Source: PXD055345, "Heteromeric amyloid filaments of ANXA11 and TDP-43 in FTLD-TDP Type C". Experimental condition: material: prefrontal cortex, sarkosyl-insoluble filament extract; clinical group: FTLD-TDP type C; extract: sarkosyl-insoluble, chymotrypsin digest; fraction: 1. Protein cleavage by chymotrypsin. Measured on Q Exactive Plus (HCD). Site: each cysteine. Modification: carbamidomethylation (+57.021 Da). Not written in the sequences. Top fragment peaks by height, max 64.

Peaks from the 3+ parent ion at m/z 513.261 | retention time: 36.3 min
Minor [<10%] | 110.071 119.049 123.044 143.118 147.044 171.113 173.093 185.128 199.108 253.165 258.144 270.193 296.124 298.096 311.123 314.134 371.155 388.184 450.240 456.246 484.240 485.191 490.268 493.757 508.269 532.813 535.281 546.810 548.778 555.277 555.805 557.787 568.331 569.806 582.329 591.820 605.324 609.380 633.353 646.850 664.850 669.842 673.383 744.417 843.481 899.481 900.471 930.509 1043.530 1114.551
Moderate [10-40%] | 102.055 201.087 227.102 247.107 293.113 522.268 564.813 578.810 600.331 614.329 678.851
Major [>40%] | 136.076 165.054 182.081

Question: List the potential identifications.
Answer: LRKM(+15.99)GAPESGLAEY - 99%

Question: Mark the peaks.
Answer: 102.055 -> E immonium | 136.076 -> Y immonium | 143.118 -> internal GL-CO | 171.113 -> internal GL | 173.093 -> internal AE-CO | 182.081 -> y1 | 185.128 -> internal LA | 199.108 -> internal PE-CO | 201.087 -> internal AE | 227.102 -> internal PE | 253.165 -> b2-NH3 | 258.144 -> internal SGL | 270.193 -> b2 | 293.113 -> y2-H2O | 296.124 -> internal PES-H2O | 311.123 -> y2 | 314.134 -> internal PES | 371.155 -> internal PESG | 450.240 -> b8²⁺ | 484.240 -> internal PESGL | 493.757 -> b9²⁺ | 522.268 -> b10²⁺ | 555.277 -> internal PESGLA | 569.806 -> b11-H2O²⁺ | 578.810 -> b11²⁺ | 605.324 -> b12-H2O²⁺ | 609.380 -> b6-CH4SO | 614.329 -> b12²⁺ | 669.842 -> b13-H2O²⁺ | 673.383 -> b6 | 678.851 -> b13²⁺ | 899.481 -> b8 | 1043.530 -> b10